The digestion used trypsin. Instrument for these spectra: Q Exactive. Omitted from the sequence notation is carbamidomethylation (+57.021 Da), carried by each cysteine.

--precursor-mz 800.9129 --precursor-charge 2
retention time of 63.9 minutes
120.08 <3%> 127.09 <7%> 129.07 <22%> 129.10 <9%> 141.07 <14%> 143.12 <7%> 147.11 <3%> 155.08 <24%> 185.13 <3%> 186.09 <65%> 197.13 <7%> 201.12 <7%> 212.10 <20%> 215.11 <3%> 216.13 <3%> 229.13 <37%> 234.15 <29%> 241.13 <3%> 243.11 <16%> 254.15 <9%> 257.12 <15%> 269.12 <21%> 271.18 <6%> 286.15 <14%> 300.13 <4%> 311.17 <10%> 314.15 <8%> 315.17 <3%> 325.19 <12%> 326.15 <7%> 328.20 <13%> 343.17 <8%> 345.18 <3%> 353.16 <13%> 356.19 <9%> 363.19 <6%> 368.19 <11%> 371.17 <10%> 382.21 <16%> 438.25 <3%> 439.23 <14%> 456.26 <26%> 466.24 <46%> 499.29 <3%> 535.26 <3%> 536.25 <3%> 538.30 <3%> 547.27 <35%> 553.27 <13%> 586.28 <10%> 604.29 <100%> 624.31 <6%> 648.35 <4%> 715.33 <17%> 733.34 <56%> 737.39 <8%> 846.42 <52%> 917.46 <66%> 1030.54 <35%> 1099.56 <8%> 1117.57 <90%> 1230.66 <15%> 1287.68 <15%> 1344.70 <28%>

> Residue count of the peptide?
A total of 18 residues.

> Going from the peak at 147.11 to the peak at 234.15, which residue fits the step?
Gap: 87.04 | Match: serine (S) | Residue mass: 87.03

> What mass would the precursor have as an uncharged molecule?
Neutral mass: 1599.811 Da; formula: (m/z − 1.00728) × 2.

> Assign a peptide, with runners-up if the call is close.
- GAGAGGLSLAIEGPSESK - near certain, 99%

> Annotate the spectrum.
147.11 is y1+ | 234.15 is y2+ | 363.19 is y3+ | 547.27 is y5+ | 604.29 is y6+ | 733.34 is y7+ | 846.42 is y8+ | 917.46 is y9+ | 1030.54 is y10+ | 1117.57 is y11+ | 1230.66 is y12+ | 1287.68 is y13+ | 1344.70 is y14+ | 129.07 is b2+ | 186.09 is b3+ | 257.12 is b4+ | 314.15 is b5+ | 371.17 is b6+ | 129.10 is y1-H2O+ | 216.13 is y2-H2O+ | 345.18 is y3-H2O+ | 586.28 is y6-H2O+ | 715.33 is y7-H2O+ | 1099.56 is y11-H2O+ | 353.16 is b6-H2O+ | 466.24 is b7-H2O+ | 553.27 is b8-H2O+ | 737.39 is b10-H2O+ | 229.13 is a4+ | 286.15 is a5+ | 343.17 is a6+ | 127.09 is GP-CO internal | 155.08 is GP internal | 185.13 is LA internal | 201.12 is LS internal | 243.11 is GAGG internal | 315.17 is GGLS internal

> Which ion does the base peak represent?
The identity of the m/z 604.29 peak is y6+: the last 6 residues (GPSESK), charge 1+.

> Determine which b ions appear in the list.
b2, b3, b4, b5 and b6.

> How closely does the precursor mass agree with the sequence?
m/z calculated: 800.9125. Resulting error: +0.5 ppm.